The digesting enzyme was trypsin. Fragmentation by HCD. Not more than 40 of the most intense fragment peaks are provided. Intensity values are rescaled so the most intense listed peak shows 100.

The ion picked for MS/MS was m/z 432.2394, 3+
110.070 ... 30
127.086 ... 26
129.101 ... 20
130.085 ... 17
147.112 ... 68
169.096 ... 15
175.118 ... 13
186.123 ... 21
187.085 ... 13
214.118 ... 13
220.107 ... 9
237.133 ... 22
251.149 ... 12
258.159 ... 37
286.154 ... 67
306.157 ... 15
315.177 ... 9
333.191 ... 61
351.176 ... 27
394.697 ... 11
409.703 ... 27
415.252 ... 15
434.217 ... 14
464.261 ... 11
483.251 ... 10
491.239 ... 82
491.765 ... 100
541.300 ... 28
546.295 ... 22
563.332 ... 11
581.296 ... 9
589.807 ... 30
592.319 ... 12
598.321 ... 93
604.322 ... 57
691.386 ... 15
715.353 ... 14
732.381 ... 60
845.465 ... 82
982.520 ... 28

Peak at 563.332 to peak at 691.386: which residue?
The gap comes to 128.054. The residue that fits is glutamine (Q), residue mass 128.059.

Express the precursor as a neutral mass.
Computed: 1293.696 Da. Method: (m/z − 1.00728) × 3.

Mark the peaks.
mz,ion
175.12,y1
306.16,y2
434.22,y3
491.24,y4
604.32,y5
732.38,y6
845.47,y7
982.52,y8
491.77,y8^2
541.30,y9^2
598.32,y10^2
214.12,b2
563.33,b5
691.39,b6
715.35,y6-NH3
483.25,y8-NH3^2
589.81,y10-NH3^2
186.12,a2
237.13,internal VH
251.15,internal HL
351.18,internal NVH
464.26,internal NVHL
110.07,immonium H

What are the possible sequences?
{"VNVHLQLGQMR": "99%"}

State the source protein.
RHTO0S11e06304g1_1 (RHTO0S_11e06304g, A0A061B7N3, Rhodotorula toruloides), residues 2078 to 2088 (shared; other genes: 3).

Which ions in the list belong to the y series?
y1, y2, y3, y4, y5, y6, y7, y8, y9 and y10.

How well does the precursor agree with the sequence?
The theoretical value, m/z 432.2398, yields a relative error of -0.9 ppm.

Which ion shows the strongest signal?
m/z 491.765: y8^2, the last 8 residues (HLQLGQMR), charge 2+.